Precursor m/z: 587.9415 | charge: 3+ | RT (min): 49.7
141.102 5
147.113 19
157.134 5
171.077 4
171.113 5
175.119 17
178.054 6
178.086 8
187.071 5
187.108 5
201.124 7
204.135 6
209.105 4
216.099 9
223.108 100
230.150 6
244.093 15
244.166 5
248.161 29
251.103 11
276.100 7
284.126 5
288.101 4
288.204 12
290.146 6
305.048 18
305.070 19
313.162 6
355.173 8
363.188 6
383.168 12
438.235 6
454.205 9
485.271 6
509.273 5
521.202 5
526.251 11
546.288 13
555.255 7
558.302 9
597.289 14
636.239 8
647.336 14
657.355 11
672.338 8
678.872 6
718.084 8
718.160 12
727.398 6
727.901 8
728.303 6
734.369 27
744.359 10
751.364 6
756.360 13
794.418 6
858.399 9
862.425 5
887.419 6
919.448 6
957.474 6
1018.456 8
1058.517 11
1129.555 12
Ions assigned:
147.113 y1
248.161 y2
363.188 y3
526.251 y4
597.289 y5
744.359 y6
858.399 y7
957.474 y8
1058.517 y9
1129.555 y10
756.360 y14 2+
251.103 b2
1018.456 b10
230.150 y2-H2O
290.146 y5-H2O 2+
223.108 a2
201.124 int. TV
209.105 int. AH
383.168 int. SSAH
Best match: SYSSAHATVNFAYDTK, near certain
Formula: C78H112N20O27 | Calculated monoisotopic mass: 1760.8006 Da | Explained intensity: 44% | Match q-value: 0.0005 | Precursor neutral mass: 1760.803 Da | Specificity: one end was not made by the enzyme | Order taken from the database: S1-Y2, S3-H6

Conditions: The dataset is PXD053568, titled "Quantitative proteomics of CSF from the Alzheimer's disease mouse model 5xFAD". Sample origin: Mus musculus. Experimental condition: material: cerebrospinal fluid. The enzyme used for digestion was trypsin. The measurements used Q Exactive HF as the mass spectrometer and HCD for fragmentation.